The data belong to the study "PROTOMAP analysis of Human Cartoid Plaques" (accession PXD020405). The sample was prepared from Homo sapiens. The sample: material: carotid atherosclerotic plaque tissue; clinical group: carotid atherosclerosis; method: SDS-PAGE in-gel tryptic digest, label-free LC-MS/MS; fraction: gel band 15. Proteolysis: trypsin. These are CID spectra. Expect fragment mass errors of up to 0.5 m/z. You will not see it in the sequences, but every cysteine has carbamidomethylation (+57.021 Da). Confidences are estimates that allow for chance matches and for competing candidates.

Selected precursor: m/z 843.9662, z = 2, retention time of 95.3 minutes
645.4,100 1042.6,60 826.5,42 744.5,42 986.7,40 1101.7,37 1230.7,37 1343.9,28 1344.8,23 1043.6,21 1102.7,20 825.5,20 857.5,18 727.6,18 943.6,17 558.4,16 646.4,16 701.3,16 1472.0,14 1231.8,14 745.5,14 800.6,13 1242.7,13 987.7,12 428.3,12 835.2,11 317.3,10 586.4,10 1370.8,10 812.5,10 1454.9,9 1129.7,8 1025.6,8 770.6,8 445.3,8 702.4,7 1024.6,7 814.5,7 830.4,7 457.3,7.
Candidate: SKQLEDELVSLQK(+42.01)K
Probability correct: 90%
Explained intensity: 90% | Cleavages seen: 12 of 13 | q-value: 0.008 | From protein: Tropomyosin alpha-1 chain (TPM1, P09493) | Protein positions: 36-49 | Taxon: Homo sapiens
Ion assignments: y2 +K(+42.01)K 317.3; y3 +Q 445.3; y4 +L 558.4; y5 +S 645.4; y6 +V 744.5; y7 +L 857.5; y8 +E 986.7; y9 +D 1101.7; y10 +E 1230.7; y11 +L 1343.9; y12 +Q 1472.0; y13++ +K 800.6; b4 457.3; b5 +E 586.4; b6 +D 701.3; b7 +E 830.4; b8 +L 943.6; b9 +V 1042.6; b10 +S 1129.7; b11 +L 1242.7; b12 +Q 1370.8; y3-NH3 428.3; y12-NH3 1454.9; b7-H2O 812.5; b9-H2O 1024.6; b9-NH3 1025.6; y12-H2O++ or y6-NH3 727.6; parent-H2O++ 835.2; y5 iso1 646.4; b6 iso1 702.4; y6 iso1 745.5; y8 iso1 987.7; b9 iso1 1043.6; y9 iso1 1102.7; y10 iso1 1231.8; y11 iso1 1344.8